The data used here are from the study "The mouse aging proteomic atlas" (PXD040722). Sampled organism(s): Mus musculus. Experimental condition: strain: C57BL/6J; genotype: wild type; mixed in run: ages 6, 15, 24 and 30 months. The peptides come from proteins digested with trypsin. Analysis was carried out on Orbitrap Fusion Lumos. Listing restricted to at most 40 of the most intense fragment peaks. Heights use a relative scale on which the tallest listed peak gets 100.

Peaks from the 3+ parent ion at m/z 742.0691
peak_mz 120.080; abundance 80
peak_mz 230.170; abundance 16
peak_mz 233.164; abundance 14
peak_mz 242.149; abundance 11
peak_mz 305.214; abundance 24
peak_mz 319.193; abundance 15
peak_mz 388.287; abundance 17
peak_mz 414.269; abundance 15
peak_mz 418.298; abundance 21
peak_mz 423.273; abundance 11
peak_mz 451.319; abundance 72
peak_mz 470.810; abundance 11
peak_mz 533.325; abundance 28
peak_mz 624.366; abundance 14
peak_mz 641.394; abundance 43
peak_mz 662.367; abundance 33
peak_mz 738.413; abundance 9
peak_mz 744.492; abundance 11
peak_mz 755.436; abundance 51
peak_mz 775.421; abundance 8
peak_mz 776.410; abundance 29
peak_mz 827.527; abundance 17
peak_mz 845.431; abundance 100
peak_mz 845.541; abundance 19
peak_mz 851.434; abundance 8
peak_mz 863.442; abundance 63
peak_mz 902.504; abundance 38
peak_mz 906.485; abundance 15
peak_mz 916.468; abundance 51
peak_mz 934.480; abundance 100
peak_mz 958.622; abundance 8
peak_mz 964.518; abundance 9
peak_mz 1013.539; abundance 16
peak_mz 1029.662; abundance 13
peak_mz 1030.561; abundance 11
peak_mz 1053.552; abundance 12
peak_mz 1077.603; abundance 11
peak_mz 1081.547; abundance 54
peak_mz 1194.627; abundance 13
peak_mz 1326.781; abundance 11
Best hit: [+304.2071]-LDENSAFLQFNW[+3.9949]K[+304.2071]
Confidence: 90%
Theoretical neutral mass: 2223.1821 Da
Cleavages seen: 12 of 12
Organism: Mus musculus
Residues whose order the peaks leave open: none
Assignments: 120.080: Imm-F; 242.149: int. LQ; 305.214: tag ion; 418.298: b1; 451.319: y1; 533.325: b2; 624.366: y2-NH3; 641.394: y2; 662.367: b3; 738.413: y3-NH3; 755.436: y3; 776.410: b4; 845.431: b5-H2O; 863.442: b5; 902.504: y4; 906.485: a6; 916.468: b6-H2O; 934.480: b6; 1013.539: y5-NH3; 1030.561: y5; 1053.552: a7; 1081.547: b7; 1194.627: b8